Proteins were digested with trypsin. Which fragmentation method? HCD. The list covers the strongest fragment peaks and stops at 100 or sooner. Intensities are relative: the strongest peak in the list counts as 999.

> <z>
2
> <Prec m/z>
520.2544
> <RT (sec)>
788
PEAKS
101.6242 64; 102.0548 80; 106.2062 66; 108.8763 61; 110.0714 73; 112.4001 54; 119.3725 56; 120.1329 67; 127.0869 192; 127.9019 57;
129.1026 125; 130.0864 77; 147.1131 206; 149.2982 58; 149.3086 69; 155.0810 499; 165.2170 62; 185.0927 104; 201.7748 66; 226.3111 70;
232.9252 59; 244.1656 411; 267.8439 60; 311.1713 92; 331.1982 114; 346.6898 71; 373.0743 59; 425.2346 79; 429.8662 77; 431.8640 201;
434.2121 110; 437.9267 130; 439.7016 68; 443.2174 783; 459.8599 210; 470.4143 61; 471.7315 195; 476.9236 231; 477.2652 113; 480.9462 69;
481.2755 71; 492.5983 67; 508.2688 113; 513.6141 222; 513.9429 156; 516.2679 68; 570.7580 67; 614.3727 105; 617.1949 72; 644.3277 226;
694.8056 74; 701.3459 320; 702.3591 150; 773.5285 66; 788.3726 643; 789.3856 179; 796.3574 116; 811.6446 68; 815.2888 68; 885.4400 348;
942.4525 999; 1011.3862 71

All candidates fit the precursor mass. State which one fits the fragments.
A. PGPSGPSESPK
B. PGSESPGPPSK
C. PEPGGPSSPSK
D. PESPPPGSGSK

PGPSGPSESPK, option A. Counting the matched b and y ions gives 12 for A, 7 for B, 4 for C and 3 for D.

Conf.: 99%
Peaks accounted for:
* 147.1131 = y1
* 244.1656 = y2
* 331.1982 = y3
* 644.3277 = y6
* 701.3459 = y7
* 788.3726 = y8
* 885.4400 = y9
* 443.2174 = y9^2+
* 942.4525 = y10
* 471.7315 = y10^2+
* 155.0810 = b2
* 796.3574 = b9
* 129.1026 = y1-18
* 130.0864 = y1-17
* 434.2121 = y9-18^2+
* 127.0869 = a2
* 185.0927 = internal PS
* 102.0548 = imm. E